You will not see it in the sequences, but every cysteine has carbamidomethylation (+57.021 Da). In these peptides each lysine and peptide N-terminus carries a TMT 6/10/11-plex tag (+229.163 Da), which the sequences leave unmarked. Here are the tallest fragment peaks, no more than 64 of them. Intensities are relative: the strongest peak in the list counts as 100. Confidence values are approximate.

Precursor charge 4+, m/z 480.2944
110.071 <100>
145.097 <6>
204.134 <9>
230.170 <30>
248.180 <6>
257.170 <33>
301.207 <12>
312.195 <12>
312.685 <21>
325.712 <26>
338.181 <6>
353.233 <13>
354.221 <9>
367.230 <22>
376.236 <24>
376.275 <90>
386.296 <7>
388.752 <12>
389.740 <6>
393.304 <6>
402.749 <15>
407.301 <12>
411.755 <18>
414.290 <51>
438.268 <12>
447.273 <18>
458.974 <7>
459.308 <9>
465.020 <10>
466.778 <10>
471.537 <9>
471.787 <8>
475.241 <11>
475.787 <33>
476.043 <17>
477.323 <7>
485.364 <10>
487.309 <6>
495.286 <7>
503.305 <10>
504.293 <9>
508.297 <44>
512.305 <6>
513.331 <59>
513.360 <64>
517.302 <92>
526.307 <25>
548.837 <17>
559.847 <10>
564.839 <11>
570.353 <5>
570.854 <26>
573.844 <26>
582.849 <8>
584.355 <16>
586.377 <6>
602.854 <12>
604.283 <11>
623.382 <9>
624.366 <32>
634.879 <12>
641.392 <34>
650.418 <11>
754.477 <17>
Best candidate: AIVHTAAGTLLQHK
Est. probability: 0.99
Lower-ranked matches: nothing close
Mods: only the fixed ones; Calculated monoisotopic mass: 1917.1566 Da; Precursor error: -4.2 ppm; Share of listed intensity explained: 75%; Backbone bonds with an ion: 13 of 13; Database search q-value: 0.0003; Protein: Acetoacetate-CoA ligase-like protein (CTHT_0026510, G0S6K2); Protein positions: 294-307; Neutral mass: 1917.148 Da; Stretches of unproven order: none
Peak identities:
- imm H, 110.07
- whole tag, 230.17
- y2 2+, 257.17
- b1, 301.21
- y3-NH3 2+, 312.69
- b4 2+, 325.71
- int. VHT, 338.18
- b5-H2O 2+, 367.23
- b5 2+, 376.24
- y1, 376.28
- a2, 386.30
- b6-H2O 2+, 402.75
- b6 2+, 411.76
- b2, 414.29
- b7-H2O 2+, 438.27
- b7 2+, 447.27
- b8-H2O 2+, 466.78
- b8 2+, 475.79
- parent-NH3 4+, 476.04
- a3, 485.36
- y2, 513.33
- b3, 513.36
- b9-H2O 2+, 517.30
- b9 2+, 526.31
- y8 2+, 548.84
- b10-H2O 2+, 573.84
- b10 2+, 582.85
- y9 2+, 584.36
- y3-H2O, 623.38
- y3-NH3, 624.37
- y10 2+, 634.88
- y3, 641.39
- b4, 650.42
- y4, 754.48

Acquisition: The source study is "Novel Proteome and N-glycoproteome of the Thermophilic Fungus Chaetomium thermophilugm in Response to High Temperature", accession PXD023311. The specimen is from Thermochaetoides thermophila. Conditions of this sample: strain: CGMCC 3.17990; material: mycelium; medium: CCM medium; time: 3 days growth; temperature: 30, 50 and 55 °C mixed in one TMT set; fraction: 17. Proteolysis: trypsin. The measurements used Q Exactive Plus as the mass spectrometer and HCD for fragmentation.